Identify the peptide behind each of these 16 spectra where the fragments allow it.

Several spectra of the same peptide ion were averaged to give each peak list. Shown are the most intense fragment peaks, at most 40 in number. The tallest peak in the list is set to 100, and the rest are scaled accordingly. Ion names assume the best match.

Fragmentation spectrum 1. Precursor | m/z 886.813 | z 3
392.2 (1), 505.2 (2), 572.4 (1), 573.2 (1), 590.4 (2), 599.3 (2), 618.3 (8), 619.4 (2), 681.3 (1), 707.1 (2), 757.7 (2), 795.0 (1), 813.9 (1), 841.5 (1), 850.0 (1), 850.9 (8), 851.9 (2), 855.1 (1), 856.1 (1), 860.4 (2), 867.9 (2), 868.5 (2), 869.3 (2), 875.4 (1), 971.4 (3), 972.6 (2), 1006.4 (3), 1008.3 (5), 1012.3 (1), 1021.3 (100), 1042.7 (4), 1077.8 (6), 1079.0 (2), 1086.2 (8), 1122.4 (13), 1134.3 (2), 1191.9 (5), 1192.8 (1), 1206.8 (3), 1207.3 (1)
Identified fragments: 1021.3 (y19++), 618.3 (b5), 1077.8 (y20++), 1191.9 (y22++), 590.4 (a5), 1134.3 (y21++), 757.7 (y14++), 619.4 (b5 13C)
Candidate peptides: {"LYDLLPGMELTPMNTISLKPQGVK": "90%"}
PTMs: none

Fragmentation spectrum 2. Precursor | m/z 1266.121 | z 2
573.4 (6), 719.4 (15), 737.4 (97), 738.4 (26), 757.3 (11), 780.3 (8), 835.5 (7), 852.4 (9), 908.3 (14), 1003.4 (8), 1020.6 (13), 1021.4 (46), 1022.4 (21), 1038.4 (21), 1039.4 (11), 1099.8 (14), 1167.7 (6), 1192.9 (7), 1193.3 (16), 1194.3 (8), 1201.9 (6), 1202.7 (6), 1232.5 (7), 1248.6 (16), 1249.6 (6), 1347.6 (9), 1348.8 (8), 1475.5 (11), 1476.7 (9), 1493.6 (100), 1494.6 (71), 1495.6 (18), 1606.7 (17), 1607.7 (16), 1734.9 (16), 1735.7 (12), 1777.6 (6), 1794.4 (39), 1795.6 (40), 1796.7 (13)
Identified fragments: 1493.6 (y12), 737.4 (y6), 1494.6 (y12 13C), 1021.4 (b9-NH3), 738.4 (y6 13C), 1022.4 (b9-NH3 13C), 1038.4 (b9), 1606.7 (y13), 1607.7 (y13 13C), 1193.3 (b20++), 1734.9 (y15), 719.4 (y6-H2O), 908.3 (b8-NH3), 1099.8 (y18++), 1475.5 (y12-H2O), 1039.4 (b9 13C), 1476.7 (y12-H2O 13C), 1347.6 (b12-NH3), 852.4 (y7), 780.3 (b6-NH3), 835.5 (y7-NH3), 1167.7 (y9), 1777.6 (b15-NH3)
Candidate peptides: {"GYIWNYGALPQTWEDPHLKDK": "90%"}
PTMs: none

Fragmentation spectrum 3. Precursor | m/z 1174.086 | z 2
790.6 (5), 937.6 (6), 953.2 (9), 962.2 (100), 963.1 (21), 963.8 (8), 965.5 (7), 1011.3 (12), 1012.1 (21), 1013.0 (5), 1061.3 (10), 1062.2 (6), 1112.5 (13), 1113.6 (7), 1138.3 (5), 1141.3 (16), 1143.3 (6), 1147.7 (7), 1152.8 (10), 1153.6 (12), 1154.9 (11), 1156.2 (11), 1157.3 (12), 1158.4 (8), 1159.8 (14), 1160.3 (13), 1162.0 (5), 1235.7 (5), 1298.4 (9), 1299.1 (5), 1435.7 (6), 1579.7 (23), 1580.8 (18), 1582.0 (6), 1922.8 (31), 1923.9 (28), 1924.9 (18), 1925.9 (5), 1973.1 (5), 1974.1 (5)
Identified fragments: 962.2 (y16++), 1922.8 (y16), 1923.9 (y16 13C), 1579.7 (y13), 1580.8 (y13 13C), 1112.5 (y9), 1011.3 (y17++), 1061.3 (y18++), 1298.4 (y10), 965.5 (y8), 1113.6 (y9 13C), 1435.7 (y11), 937.6 (b16++), 790.6 (y13++), 1973.1 (b17), 1235.7 (b11), 1974.1 (b17 13C)
Candidate peptides: {"LLVVPMDGSHWFTMQMVVEK": "99%"}
PTMs: none

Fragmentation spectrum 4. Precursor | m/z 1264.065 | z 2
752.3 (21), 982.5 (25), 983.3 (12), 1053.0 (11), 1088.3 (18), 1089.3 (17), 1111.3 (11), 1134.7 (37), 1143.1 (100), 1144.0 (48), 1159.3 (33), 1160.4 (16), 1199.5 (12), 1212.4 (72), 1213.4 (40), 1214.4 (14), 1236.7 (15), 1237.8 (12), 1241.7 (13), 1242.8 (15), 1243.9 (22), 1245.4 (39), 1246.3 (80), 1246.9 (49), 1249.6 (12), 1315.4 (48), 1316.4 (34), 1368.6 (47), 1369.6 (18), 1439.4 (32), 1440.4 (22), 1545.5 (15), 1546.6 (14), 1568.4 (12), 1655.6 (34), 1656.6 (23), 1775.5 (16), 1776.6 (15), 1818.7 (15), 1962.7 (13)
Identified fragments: 1143.1 (y21++), 1212.4 (y11), 1315.4 (b12), 1368.6 (y13), 1213.4 (y11 13C), 1316.4 (b12 13C), 1655.6 (y16), 1159.3 (b10), 1439.4 (y14), 982.5 (y9), 1656.6 (y16 13C), 1440.4 (y14 13C), 752.3 (y7), 1369.6 (y13 13C), 1088.3 (b9), 1775.5 (b16), 1160.4 (b10 13C), 1776.6 (b16 13C), 1545.5 (b14), 1818.7 (y17), 1546.6 (b14 13C), 1199.5 (b11-NH3), 1568.4 (y15), 1111.3 (y10)
Candidate peptides: {"IEHNQSYSEAGVTETEWTSGSSK": "90%"}
PTMs: none

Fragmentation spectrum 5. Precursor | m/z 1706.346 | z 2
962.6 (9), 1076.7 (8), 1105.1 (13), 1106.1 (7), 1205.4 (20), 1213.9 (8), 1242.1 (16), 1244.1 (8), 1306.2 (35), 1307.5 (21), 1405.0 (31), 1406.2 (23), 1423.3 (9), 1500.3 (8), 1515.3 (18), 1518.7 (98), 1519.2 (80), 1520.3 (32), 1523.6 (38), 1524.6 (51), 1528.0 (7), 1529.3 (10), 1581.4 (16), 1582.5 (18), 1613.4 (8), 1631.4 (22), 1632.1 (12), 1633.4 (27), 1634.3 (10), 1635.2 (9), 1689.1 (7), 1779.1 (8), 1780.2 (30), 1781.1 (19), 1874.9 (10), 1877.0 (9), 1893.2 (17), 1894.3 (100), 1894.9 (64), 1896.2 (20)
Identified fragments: 1518.7 (y14 or b13), 1523.6 (y27++), 1205.4 (y11), 1581.4 (y28++), 962.6 (y8), 1877.0 (y17-NH3), 1076.7 (y19-H2O++)
Candidate peptides: {"LHDSISEEGHHYLIFDLVTGGELFEDIVAR": "90%"}
PTMs: none

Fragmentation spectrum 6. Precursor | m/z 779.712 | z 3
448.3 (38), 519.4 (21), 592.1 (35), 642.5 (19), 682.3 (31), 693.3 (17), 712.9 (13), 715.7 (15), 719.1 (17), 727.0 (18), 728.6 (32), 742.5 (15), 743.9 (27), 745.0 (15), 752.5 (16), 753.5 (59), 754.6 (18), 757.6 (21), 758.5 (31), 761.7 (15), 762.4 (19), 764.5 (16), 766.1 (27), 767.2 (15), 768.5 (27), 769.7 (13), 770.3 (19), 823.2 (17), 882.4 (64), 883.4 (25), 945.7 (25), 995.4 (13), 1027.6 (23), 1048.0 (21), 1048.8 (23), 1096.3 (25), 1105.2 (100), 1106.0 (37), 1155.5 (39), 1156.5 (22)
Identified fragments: 1105.2 (y19++), 882.4 (y8), 753.5 (y7), 1155.5 (y10), 448.3 (y4), 592.1 (b10++), 728.6 (b12++), 682.3 (y6), 1096.3 (b19++ or y19-H2O++), 883.4 (y8 13C), 945.7 (b16++), 1156.5 (y10 13C), 519.4 (y5), 1048.0 (y18++), 754.6 (y7 13C), 693.3 (b6), 823.2 (y14++), 995.4 (y9)
Candidate peptides: {"KNTYADKVFDC(cam)IEAYAPGFK": "99%"}
PTMs: carbamidomethylation on C11

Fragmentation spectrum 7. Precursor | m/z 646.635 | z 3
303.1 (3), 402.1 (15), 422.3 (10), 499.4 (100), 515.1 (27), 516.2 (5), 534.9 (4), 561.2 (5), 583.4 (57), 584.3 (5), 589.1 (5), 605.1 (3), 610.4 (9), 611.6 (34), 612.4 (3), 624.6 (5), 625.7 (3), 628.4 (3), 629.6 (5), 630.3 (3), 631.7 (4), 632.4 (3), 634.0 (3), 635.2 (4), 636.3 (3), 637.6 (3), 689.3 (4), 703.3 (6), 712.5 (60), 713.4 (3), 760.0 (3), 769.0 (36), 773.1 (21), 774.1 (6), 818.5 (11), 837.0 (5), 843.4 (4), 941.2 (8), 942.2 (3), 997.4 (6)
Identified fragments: 499.4 (y11++), 712.5 (y15++), 583.4 (y13++), 769.0 (y16++), 515.1 (b4), 773.1 (b6), 402.1 (b3), 818.5 (y17++), 422.3 (y9++), 774.1 (b6 13C), 997.4 (y11), 561.2 (y5), 516.2 (b4 13C), 534.9 (y12++), 843.4 (y9), 303.1 (b2), 632.4 (y6)
Candidate peptides: {"(ac)-MEVLEEPAPGPGGADAAER": "99%"}
PTMs: acetylation on the N-terminus

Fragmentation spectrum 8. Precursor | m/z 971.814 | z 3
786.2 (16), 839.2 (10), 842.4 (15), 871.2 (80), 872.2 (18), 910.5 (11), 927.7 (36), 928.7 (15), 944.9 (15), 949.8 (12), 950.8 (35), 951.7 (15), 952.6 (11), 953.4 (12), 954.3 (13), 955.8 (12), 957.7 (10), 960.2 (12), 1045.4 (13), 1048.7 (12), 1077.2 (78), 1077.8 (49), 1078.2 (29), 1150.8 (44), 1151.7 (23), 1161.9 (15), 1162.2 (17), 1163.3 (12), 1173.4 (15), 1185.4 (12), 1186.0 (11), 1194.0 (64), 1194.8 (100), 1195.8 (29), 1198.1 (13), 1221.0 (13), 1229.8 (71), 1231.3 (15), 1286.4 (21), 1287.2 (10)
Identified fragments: 871.2 (y14++), 1077.2 (y18++), 1229.8 (y21++), 1194.0 (y20++), 1150.8 (y19++), 927.7 (y15++), 1286.4 (y22++), 944.9 (b18++), 842.4 (y13++), 1048.7 (y17++), 910.5 (y7)
Candidate peptides: {"LGGDLASFGELLGLNHFM(ox)DTVQLFM(ox)R": "99%"}
PTMs: oxidation on M18 and oxidation on M25

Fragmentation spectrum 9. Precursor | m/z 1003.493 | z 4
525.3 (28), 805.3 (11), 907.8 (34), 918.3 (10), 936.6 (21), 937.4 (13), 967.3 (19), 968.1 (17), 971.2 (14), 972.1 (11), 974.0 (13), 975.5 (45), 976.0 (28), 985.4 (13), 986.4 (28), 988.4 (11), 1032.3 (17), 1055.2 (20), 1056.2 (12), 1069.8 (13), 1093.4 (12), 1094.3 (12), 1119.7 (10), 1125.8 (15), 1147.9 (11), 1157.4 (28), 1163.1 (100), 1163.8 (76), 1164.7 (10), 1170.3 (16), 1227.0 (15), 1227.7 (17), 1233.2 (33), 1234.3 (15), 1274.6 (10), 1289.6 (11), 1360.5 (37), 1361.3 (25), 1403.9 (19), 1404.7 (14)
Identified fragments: 1163.1 (b32+++), 1360.5 (y24++), 1233.2 (b34+++), 525.3 (y5), 1055.2 (y18++ or b21-H2O++), 1403.9 (y25++), 1170.3 (y20++), 1069.8 (y29+++), 974.0 (y26+++), 1093.4 (y30+++), 805.3 (b8), 1147.9 (y31+++), 1274.6 (b13-H2O or b24++), 1119.7 (y19++), 918.3 (b9)
Candidate peptides: {"IPGTTTYAISSLSPVALTEHSC(cam)PYGEVLEC(cam)HDPLPAK": "90%"}
PTMs: carbamidomethylation on C22 and carbamidomethylation on C30

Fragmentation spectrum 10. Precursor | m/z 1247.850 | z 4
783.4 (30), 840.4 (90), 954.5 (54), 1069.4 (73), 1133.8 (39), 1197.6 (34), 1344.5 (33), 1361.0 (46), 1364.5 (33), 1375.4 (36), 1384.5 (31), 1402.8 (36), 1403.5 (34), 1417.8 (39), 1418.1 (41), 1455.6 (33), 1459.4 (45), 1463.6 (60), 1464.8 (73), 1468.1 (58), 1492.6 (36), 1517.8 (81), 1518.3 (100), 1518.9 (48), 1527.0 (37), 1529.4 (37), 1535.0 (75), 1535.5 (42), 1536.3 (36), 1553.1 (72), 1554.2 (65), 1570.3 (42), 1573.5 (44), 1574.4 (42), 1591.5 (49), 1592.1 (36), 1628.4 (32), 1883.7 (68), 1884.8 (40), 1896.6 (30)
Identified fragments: 840.4 (y7), 1517.8 (b28++), 1069.4 (y9), 1464.8 (y39+++), 1553.1 (y27++), 1883.7 (b17), 1463.6 (b13), 1468.1 (b27++), 954.5 (y8), 1591.5 (b29++), 1884.8 (b17 13C), 1527.0 (y40+++), 1375.4 (b25++), 1402.8 (y37+++), 1197.6 (y10), 1455.6 (y25++), 1344.5 (y11), 1896.6 (b34++), 783.4 (b7)
Candidate peptides: {"ILALWGEPQWAVVGDTFPVGC(cam)RPQASVVFC(cam)DSTFQDNPDLQDPR": "90%"}
PTMs: carbamidomethylation on C21 and carbamidomethylation on C30

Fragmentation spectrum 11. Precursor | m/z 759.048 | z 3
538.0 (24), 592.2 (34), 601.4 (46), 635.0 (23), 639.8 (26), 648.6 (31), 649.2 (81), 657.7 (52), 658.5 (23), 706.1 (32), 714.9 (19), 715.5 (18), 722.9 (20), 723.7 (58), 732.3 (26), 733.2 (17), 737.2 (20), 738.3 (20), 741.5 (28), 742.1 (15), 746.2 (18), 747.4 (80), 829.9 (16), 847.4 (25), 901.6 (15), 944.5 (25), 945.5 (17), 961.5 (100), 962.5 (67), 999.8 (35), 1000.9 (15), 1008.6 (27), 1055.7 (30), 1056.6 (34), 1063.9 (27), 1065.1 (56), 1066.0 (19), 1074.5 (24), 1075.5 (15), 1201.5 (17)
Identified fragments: 961.5 (b8), 962.5 (b8 13C), 1065.1 (b19++), 657.7 (y12++), 601.4 (y11++), 648.6 (y5), 1008.6 (b18++), 1074.5 (b9), 1201.5 (y11), 1075.5 (b9 13C)
Candidate peptides: {"LC(cam)GC(cam)LPFLLPGNGVEC(cam)DLLK": "60%", "another sequence or form": "40%"}

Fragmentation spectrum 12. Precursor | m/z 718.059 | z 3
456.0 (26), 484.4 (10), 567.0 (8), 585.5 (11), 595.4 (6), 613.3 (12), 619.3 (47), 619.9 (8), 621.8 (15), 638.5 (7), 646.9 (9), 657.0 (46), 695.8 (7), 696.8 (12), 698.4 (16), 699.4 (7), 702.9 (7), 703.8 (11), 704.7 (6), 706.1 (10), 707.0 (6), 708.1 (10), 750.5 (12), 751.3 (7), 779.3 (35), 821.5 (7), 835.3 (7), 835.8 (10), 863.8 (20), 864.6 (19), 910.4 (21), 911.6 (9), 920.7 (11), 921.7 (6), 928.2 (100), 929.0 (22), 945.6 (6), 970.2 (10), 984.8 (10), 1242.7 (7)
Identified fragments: 928.2 (y16++), 619.3 (y16+++), 657.0 (y17+++), 456.0 (b8++ or y8++), 910.4 (y8 or b8), 698.4 (y6), 621.8 (y11++ or b11++), 585.5 (y5), 984.8 (y17++), 484.4 (y4), 699.4 (y6 13C), 835.3 (b15++)
Candidate peptides: {"LALPVMREMSNPDITPVLR": "90%"}
PTMs: none

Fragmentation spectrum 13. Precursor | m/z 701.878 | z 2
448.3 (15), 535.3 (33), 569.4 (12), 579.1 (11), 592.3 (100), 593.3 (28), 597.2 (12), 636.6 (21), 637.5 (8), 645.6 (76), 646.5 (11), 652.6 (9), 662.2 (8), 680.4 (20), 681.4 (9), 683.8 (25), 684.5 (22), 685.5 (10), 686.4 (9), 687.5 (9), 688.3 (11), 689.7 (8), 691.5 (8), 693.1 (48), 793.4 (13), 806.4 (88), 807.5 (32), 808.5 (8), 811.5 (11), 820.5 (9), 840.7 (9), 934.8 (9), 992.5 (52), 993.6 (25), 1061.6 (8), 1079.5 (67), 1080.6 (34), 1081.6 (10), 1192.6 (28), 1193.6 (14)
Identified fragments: 592.3 (y5), 806.4 (y7), 645.6 (y11++), 1079.5 (y9), 992.5 (y8), 693.1 (precursor-H2O++), 1080.6 (y9 13C), 535.3 (y4), 807.5 (y7 13C), 1192.6 (y10), 593.3 (y5 13C), 993.6 (y8 13C), 680.4 (b6-H2O), 448.3 (y3), 1193.6 (y10 13C), 793.4 (b7-H2O), 597.2 (b5 or y10++), 569.4 (a5), 688.3 (y6-NH3), 811.5 (b7), 681.4 (b6-H2O 13C), 1061.6 (y9-H2O)
Candidate peptides: {"LPLSWTLGSWSR": "99%"}
PTMs: none

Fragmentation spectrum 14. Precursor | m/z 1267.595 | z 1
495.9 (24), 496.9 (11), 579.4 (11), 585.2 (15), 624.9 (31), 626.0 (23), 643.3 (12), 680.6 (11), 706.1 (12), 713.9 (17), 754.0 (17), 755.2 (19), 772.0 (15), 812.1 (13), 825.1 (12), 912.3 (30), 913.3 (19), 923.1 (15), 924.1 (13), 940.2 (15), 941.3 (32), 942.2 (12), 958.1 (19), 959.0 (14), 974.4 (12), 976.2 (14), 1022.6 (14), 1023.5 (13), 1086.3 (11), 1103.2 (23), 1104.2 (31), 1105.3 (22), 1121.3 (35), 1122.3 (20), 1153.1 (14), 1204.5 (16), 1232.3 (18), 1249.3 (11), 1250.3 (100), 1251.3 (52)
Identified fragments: 1250.3 (precursor-NH3), 1121.3 (b9), 1104.2 (b9-NH3), 624.9 (y4 or b6-H2O), 912.3 (y7), 495.9 (b5-H2O or y3), 1103.2 (b9-H2O), 1105.3 (b9-NH3 13C), 1122.3 (b9 13C), 913.3 (y7 13C), 958.1 (b8), 754.0 (y5 or b7-H2O), 940.2 (b8-H2O), 772.0 (b7), 1153.1 (y9), 959.0 (b8 13C), 825.1 (y6), 1249.3 (precursor-H2O)
Candidate peptides: {"NLQSAEEWYK": "99%"}
PTMs: none

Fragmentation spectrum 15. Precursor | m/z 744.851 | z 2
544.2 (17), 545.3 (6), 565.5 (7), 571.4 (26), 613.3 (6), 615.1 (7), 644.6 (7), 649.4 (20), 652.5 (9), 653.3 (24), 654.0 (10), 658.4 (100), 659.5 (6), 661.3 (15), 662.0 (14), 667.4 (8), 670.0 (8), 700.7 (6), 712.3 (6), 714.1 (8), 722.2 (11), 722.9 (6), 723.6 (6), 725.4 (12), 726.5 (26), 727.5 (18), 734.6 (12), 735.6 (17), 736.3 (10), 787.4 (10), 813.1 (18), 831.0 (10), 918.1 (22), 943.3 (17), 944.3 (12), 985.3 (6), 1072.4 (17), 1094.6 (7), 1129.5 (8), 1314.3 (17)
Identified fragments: 658.4 (y5 or y11++), 571.4 (y4), 918.1 (b8), 649.4 (y11-H2O++), 813.1 (b7-H2O), 735.6 (precursor-H2O++), 1072.4 (y9), 1314.3 (b11), 787.4 (y6), 1129.5 (y10), 615.1 (b5), 565.5 (y10++)
Candidate peptides: {"(ac)-MWGPTSESPLWR": "99%"}
PTMs: acetylation on the N-terminus

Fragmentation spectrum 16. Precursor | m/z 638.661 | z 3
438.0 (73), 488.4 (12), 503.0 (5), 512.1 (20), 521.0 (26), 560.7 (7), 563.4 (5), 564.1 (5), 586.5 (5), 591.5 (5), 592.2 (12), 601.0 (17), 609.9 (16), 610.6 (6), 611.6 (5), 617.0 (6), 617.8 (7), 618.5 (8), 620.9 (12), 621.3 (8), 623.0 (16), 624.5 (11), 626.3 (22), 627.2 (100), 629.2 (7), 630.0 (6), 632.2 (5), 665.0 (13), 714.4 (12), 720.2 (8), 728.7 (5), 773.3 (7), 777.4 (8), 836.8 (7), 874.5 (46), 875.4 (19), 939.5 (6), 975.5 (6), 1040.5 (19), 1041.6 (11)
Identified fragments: 438.0 (y9++), 874.5 (y9), 521.0 (b10++), 626.3 (b13++), 875.4 (y9 13C), 1040.5 (b10), 601.0 (y12++), 665.0 (y13++), 714.4 (b7), 488.4 (y10++), 1041.6 (b10 13C), 777.4 (y8), 939.5 (b9), 975.5 (y10)
Candidate peptides: {"KAAVSEQPQTPGGSQATTR": "90%"}
PTMs: none

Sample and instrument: Sample from Rattus norvegicus. Fragmentation was done with CID. Fragment tolerance: 0.5 m/z.